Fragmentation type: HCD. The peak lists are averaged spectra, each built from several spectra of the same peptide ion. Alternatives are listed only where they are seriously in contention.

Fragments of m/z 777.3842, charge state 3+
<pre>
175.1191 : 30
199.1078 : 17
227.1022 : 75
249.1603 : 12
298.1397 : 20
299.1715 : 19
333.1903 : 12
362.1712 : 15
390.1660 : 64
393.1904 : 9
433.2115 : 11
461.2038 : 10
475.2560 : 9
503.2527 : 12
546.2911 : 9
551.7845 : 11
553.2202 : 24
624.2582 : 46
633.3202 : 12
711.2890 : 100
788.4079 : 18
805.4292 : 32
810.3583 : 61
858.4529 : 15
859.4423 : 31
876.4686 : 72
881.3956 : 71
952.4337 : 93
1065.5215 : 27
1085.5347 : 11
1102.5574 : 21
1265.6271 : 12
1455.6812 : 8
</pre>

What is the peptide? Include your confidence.
QALHNAGIAPEYIAAVSAC(cam)SMR
P(correct): 0.99
Alternative assignments: nothing close

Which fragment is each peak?
711.2890  y6
952.4337  y9
227.1022  int(PE)
876.4686  b9
881.3956  y8
390.1660  int(PEY)
810.3583  y7
624.2582  y5
805.4292  b8
859.4423  b9-NH3
175.1191  y1
1065.5215  y10
553.2202  y4
1102.5574  b11
298.1397  int(APE)
788.4079  b8-NH3
199.1078  int(PE-CO)
858.4529  b9-H2O
1265.6271  b12
503.2527  int(PEYI)
633.3202  b12²⁺
551.7845  b11²⁺
1085.5347  b11-NH3
461.2038  int(APEY)
393.1904  y3

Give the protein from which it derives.
Autoinducer-2 kinase (lsrK, P77432), residues 72 to 93.

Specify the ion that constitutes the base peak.
The m/z 711.2890 peak is y6, meaning the last 6 residues (SACSMR), charge 1+.

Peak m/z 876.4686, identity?
The annotation at m/z 876.4686 is b9, which stands for the first 9 residues (QALHNAGIA), charge 1+.